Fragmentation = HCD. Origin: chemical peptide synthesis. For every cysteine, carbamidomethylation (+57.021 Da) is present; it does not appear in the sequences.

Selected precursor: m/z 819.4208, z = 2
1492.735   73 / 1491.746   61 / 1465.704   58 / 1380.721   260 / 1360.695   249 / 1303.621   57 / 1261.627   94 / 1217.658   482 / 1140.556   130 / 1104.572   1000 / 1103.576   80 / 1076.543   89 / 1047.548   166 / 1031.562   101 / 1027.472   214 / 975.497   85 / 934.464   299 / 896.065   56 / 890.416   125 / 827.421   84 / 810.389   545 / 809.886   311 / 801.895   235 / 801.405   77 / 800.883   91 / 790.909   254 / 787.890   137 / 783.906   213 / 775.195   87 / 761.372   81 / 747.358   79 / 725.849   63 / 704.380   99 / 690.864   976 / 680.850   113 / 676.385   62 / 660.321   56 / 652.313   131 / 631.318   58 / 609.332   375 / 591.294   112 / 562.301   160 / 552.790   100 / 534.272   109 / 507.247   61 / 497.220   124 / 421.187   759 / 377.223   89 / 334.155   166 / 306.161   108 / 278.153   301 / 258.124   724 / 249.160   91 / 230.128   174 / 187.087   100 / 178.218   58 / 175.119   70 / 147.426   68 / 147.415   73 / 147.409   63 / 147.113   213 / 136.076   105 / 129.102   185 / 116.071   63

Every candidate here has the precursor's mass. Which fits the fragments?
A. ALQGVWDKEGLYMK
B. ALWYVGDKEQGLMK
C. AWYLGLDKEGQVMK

C (AWYLGLDKEGQVMK). The b and y ions that match come to 6 for A, 9 for B and 24 for C.

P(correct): 99%
What each peak is: y1-H2O (129.10); Imm-Y (136.08); y1 (147.11); a2 (230.13); b2 (258.12); y2 (278.15); y3 (377.22); b3 (421.19); b4 (534.27); y10^2 (552.79); y5 (562.30); b5 (591.29); y11^2 (609.33); b11^2 (631.32); a6 (676.39); b12^2 (680.85); y12^2 (690.86); b6 (704.38); y13^2 (783.91); y8 (934.46); y9 (1047.55); b9 (1076.54); y10 (1104.57); y11 (1217.66); b11 (1261.63); b12 (1360.70); y12 (1380.72); b13 (1491.75)